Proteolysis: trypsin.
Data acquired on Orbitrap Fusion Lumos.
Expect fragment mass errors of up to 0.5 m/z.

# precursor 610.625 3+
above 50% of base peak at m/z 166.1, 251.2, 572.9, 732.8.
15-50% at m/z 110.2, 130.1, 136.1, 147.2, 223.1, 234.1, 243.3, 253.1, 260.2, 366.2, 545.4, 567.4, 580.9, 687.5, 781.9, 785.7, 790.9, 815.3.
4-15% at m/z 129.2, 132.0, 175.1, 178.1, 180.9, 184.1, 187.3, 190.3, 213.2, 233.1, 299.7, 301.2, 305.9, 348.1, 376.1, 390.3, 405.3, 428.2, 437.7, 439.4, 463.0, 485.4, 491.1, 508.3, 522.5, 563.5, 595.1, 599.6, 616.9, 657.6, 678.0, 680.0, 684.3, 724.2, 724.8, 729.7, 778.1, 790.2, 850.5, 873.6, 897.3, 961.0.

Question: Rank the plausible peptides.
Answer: IHDPYDC[Carbamidomethyl]NKNNQALK (secure, 99%)

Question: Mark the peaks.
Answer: 110.2 = immonium H, 130.1 = y_1-NH3, 136.1 = immonium Y, 147.2 = y_1, 166.1 = y_3++, 223.1 = a_2, 233.1 = b_2-H2O, 251.2 = b_2, 260.2 = y_2, 366.2 = b_3, 508.3 = b_8++, 545.4 = y_9++, 563.5 = b_9-H2O++, 684.3 = y_11++, 687.5 = y_6, 732.8 = y_12++, 790.2 = y_13++